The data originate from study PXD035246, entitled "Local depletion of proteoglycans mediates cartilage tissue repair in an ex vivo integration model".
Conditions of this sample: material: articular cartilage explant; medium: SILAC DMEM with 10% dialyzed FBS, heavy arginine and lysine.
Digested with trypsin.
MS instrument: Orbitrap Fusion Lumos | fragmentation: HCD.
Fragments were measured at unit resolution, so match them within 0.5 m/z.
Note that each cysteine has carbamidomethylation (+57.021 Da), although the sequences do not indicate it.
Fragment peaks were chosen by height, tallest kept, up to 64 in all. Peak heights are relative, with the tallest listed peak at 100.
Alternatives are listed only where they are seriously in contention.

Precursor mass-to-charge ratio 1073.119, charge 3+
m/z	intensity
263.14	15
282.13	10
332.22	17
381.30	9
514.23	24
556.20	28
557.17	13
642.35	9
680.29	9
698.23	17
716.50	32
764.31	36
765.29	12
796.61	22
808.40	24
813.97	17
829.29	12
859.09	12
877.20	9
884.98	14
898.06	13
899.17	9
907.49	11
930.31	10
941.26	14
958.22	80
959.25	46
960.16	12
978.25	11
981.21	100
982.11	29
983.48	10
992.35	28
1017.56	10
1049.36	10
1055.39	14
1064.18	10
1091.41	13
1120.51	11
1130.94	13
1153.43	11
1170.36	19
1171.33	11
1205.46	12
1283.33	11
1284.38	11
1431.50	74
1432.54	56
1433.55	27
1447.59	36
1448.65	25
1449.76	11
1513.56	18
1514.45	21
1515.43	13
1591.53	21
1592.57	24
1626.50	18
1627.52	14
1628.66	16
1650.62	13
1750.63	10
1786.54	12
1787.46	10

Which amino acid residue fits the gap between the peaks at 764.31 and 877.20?
Gap of 112.89 observed, consistent with residue mass 113.08 for leucine or isoleucine (L/I).

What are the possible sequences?
1) DDFDHDNVPDIDDICPENVDISETDFR[Label:13C(6)15N(4)]: 99%

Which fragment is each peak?
  332.22 y2
  764.31 y6
  877.20 y7
  992.35 y8
  1091.41 y9
  1205.46 y10
  1431.50 y12
  716.50 y12++
  1591.53 y13
  796.61 y13++
  1130.94 y19++
  859.09 b7
  958.22 b8
  1055.39 b9
  1170.36 b10
  1283.33 b11
  642.35 b11++
  1513.56 b13
  1626.50 b14
  813.97 b14++
  1786.54 b15
  1064.18 b18++
  941.26 b8-NH3
  884.98 b15-H2O++
  930.31 a8
  765.29 y6 iso1
  959.25 b8 iso1
  1171.33 b10 iso1
  1432.54 y12 iso1
  1592.57 y13 iso1
  1627.52 b14 iso1
  1787.46 b15 iso1

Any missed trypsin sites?
Zero.